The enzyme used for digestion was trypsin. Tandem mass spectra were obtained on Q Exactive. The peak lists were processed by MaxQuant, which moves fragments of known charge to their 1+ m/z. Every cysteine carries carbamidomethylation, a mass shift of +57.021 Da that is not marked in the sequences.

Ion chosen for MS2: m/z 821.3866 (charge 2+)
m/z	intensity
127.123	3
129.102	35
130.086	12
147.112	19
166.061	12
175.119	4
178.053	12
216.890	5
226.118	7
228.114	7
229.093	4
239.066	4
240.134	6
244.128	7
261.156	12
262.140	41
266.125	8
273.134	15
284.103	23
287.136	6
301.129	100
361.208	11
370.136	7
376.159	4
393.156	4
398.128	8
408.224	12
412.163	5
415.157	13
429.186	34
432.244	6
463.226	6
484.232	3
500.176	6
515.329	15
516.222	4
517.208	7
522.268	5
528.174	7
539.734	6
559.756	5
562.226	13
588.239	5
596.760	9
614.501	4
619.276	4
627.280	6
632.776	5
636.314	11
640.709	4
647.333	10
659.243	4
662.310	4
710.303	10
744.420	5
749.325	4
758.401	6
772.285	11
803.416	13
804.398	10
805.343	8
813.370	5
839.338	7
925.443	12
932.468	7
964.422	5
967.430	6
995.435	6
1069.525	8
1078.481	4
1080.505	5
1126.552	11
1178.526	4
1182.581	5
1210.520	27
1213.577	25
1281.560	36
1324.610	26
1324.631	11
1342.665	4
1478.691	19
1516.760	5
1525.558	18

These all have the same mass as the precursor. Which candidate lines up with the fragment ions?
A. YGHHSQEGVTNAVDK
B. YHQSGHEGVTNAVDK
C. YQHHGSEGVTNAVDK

B, peptide YHQSGHEGVTNAVDK.

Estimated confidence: 99%
Identified fragments: y(1) 147.112, y(2) 262.140, y(3) 361.208, y(4) 432.244, y(6) 647.333, y(8) 803.416, y(9) 932.468, y(10) 1069.525, y(11) 1126.552, y(12) 1213.577, y(14) 1478.691, b(2) 301.129, b(3) 429.186, b(4) 516.222, b(6) 710.303, b(7) 839.338, b(9) 995.435, b(11) 1210.520, b(12) 1281.560, y(1)-H2O 129.102, y(1)-NH3 130.086, y(2)-H2O 244.128, y(13)-NH3 1324.610, y(13)-H2O 2+ 662.310, b(3)-NH3 412.163, b(10)-H2O 1078.481, b(10)-H2O 2+ 539.734, b(11)-H2O 2+ 596.760, b(12)-NH3 2+ 632.776, a(2) 273.134, a(9) 967.430, int(HQ) 266.125, int(TNA) 287.136